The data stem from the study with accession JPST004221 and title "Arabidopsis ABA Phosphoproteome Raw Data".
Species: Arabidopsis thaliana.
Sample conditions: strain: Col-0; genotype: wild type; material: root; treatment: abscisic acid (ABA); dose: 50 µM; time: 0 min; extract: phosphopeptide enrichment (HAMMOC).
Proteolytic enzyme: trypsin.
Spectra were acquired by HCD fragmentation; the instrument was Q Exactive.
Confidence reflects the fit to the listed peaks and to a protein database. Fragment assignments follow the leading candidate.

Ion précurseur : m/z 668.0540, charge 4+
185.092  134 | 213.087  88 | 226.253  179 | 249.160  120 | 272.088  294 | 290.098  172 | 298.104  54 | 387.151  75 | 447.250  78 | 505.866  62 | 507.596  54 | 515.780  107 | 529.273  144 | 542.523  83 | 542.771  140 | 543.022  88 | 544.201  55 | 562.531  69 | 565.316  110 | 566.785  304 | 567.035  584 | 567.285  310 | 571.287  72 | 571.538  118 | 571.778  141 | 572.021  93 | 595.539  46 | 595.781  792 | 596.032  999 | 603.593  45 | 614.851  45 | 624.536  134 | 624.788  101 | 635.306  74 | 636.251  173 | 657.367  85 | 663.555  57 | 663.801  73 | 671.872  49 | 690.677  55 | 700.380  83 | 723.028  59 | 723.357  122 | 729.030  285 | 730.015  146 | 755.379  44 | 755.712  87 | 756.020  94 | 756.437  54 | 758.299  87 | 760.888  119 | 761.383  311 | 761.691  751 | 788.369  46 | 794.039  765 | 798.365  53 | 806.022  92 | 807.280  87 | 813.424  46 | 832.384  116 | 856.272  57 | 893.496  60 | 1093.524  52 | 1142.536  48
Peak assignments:
- y5+, 529.273
- y6+ +K, 657.367
- y7+ +V, 756.437
- y8+ +H, 893.496
- y8++, 447.250
- y9++ +H, 515.780
- y10++ +V, 565.316
- y11++ +V, 614.851
- y12++ +N, 671.872
- y13++ +G, 700.380
- y22+++, 761.691
- y23+++ +P, 794.039
- y23++++, 595.781
- y24+++ +D, 832.384
- y24++++, 624.536
- b3+ +SSD, 290.098
- b4+ +P, 387.151
- b3-H2O+, 272.088
- parent-H2O++++, 663.555
- parent-NH3++++, 663.801
- y23++++ 13C, 596.032
- y24++++ 13C, 624.788
Putative IDs: {"SSDPPPSSSSS(+79.97)SSGNVVHHVKPAGER": 0.15, "SSDPPPSSSS(+79.97)SSSGNVVHHVKPAGER": 0.15, "SSDPPPSSS(+79.97)SSSSGNVVHHVKPAGER": 0.15, "SSDPPPSS(+79.97)SSSSSGNVVHHVKPAGER": 0.15}
The peaks do not settle the modification site.
Precursor neutral mass: 2668.187 Da